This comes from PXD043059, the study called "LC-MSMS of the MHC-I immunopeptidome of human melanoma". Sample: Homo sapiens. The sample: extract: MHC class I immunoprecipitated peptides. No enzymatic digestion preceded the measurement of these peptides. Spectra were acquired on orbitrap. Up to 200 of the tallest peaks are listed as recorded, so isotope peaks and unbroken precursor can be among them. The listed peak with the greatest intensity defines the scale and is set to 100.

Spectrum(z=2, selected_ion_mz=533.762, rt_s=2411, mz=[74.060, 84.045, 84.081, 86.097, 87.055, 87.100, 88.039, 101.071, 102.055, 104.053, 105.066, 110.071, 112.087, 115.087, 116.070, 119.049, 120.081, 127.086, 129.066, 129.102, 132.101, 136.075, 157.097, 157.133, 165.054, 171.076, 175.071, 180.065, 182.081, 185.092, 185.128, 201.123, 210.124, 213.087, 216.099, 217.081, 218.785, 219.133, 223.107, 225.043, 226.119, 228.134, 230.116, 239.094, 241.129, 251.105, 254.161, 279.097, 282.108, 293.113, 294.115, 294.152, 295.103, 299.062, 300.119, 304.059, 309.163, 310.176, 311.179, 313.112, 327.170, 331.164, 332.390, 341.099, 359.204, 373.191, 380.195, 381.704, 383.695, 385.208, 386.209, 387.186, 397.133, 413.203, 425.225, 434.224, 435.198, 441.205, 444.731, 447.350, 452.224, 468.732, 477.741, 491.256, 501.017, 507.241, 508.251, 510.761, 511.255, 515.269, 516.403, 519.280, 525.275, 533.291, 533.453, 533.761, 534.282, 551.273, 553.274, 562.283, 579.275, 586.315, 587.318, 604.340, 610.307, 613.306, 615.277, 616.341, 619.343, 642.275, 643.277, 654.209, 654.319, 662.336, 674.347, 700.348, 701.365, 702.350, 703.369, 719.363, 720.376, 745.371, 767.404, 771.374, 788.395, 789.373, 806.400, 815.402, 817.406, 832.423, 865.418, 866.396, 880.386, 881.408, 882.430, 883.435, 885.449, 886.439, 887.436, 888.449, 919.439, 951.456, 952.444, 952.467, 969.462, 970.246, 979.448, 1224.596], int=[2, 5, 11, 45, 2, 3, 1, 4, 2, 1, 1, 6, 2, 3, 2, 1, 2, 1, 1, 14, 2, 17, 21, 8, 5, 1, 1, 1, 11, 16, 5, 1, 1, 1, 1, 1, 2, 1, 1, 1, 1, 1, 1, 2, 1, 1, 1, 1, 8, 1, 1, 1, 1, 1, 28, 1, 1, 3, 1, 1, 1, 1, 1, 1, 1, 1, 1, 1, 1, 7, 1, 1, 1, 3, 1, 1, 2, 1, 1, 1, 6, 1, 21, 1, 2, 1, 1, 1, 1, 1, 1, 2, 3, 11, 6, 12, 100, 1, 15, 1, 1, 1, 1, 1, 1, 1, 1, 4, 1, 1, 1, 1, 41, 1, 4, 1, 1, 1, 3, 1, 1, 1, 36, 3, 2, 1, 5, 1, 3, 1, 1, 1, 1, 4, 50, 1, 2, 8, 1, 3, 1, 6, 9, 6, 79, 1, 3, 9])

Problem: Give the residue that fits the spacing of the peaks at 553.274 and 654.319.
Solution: The gap is 101.045, which matches threonine (T), residue mass 101.048.

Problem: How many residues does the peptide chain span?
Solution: It contains 9 residues.

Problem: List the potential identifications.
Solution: PSDLTTRNY [confident, 99%]

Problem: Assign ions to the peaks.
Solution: y8 969.462, y7 882.430, imm L/I 86.097, y5 654.319, y6 767.404, b3 300.119, a2 157.097, imm Y 136.075, b2 185.092, y4 553.274, p++ 533.761, y1 182.081, y8-NH3 952.444, b3-H2O 282.108, a4 385.208, y8-H2O 951.456, y3 452.224, y8-H2O isotope 952.467, b4 413.203, imm L/I isotope 87.100, imm T 74.060, imm R-NH3 112.087, imm N 87.055, y3-NH3 435.198, b8 885.449, b8-H2O++ 434.224, imm D 88.039, y2-NH3 279.097, int. TTR 359.204, y7 isotope 883.435, a4 isotope 386.209

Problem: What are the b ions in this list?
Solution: b2, b3, b4 and b8.